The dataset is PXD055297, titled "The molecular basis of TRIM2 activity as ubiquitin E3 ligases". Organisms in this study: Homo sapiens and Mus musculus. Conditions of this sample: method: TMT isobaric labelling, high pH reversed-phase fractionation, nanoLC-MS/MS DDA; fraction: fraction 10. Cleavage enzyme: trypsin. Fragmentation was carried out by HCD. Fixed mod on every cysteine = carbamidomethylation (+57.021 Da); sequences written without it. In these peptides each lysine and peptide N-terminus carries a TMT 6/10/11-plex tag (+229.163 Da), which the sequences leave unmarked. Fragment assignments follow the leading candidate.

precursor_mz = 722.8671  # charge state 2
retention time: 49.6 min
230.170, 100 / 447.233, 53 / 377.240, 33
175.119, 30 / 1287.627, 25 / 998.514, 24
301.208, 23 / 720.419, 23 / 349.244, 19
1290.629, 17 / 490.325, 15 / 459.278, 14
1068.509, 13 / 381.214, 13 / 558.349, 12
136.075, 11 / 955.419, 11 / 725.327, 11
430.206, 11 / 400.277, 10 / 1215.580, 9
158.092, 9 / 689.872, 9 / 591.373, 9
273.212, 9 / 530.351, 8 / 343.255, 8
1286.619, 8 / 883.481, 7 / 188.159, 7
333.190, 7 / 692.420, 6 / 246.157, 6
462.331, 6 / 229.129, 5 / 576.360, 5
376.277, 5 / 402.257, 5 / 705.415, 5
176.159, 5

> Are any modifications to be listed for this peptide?
No, there is none to report.

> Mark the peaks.
- tag ion, 230.170
- y_4, 447.233
- b_1, 377.240
- y_1, 175.119
- b_6, 998.514
- b_4, 720.419
- a_1, 349.244
- b_2, 490.325
- y_9, 1068.509
- Imm-Y, 136.075
- y_8, 955.419
- y_6, 725.327
- y_4-NH3, 430.206
- y_1-NH3, 158.092
- b_3, 591.373
- b_5, 883.481
- y_3, 333.190
- a_4, 692.420
- y_2, 246.157
- a_2, 462.331
- y_2-NH3, 229.129

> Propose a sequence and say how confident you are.
FITEYDNSAR, firm

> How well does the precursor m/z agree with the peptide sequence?
Theory gives m/z 722.8671; the error is then 0.0 ppm.

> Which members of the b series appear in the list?
b1, b2, b3, b4, b5 and b6.

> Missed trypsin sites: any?
Missed sites: 0.